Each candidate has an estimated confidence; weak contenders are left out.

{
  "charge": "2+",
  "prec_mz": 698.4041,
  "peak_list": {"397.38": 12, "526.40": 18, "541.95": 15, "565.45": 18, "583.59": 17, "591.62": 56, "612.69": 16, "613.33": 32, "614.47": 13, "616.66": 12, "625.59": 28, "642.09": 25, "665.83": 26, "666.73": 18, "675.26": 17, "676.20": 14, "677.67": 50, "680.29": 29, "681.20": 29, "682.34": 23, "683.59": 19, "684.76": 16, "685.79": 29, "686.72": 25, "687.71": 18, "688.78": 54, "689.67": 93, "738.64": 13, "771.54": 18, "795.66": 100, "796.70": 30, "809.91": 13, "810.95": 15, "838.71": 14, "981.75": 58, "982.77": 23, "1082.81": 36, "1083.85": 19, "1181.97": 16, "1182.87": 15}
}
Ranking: {"LTVTWGIVEHLK": "99%"}
Molecular formula: C66H106N16O17
Error: +1.0 ppm
Intensity explained: 53%
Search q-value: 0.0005
Order not fixed by the main ion series: E9-K12
Fragment annotation:
y4 526.40
y5 625.59
y6 738.64
y7 795.66
y8 981.75
y9 1082.81
y9++ 541.95
y10 1181.97
y10++ 591.62
y11++ 642.09
b7 771.54
b5-H2O 583.59
y3 or b4-H2O 397.38
precursor-H2O++ 689.67
y7 13C 796.70
y8 13C 982.77
y9 13C 1083.85

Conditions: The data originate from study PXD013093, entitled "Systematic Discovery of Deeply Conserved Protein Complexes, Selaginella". Organism(s): Selaginella moellendorffii. Sample conditions: run type: fraction series; material: green tissue; extract: native protein extract, size exclusion chromatography; fraction: SEC fraction 23. Proteins were cut into peptides with trypsin. Instrument for these spectra: Orbitrap Fusion Lumos. Expect fragment mass errors of up to 0.5 m/z.